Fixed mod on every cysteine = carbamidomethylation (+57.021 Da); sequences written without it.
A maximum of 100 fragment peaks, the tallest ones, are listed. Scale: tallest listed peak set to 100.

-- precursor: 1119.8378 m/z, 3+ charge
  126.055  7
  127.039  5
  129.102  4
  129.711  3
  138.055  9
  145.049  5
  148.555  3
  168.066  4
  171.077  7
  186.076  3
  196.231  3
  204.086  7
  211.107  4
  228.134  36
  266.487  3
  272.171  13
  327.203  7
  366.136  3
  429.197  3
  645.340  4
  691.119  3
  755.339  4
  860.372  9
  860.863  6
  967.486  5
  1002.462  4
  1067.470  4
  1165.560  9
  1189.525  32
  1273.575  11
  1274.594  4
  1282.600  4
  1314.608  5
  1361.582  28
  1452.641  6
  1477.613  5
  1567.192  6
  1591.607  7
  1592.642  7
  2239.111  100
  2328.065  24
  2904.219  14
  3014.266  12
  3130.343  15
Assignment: VQVQDNEGCPVEALVKDN[Deamidated]GN[Deamidated]GTYSCSYVPR
Estimated confidence: fairly high
Next best: none
Chemical formula: C140H217N39O53S2 | Monoisotopic mass: 3356.4925 Da | Share of listed intensity explained: 41% | Backbone bonds with an ion: 8 of 29 | Species: Homo sapiens
Peak labels:
211.107 b2-NH3
228.134 b2
272.171 y2
327.203 b3
860.372 y15²⁺
1189.525 y10
1361.582 y12
1591.607 y14
2328.065 y21
3014.266 y27-NH3
3130.343 y28

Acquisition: Species: Homo sapiens. Recorded for this sample: material: laser-microdissected glomeruli (FFPE kidney biopsy). The digest was prepared with trypsin.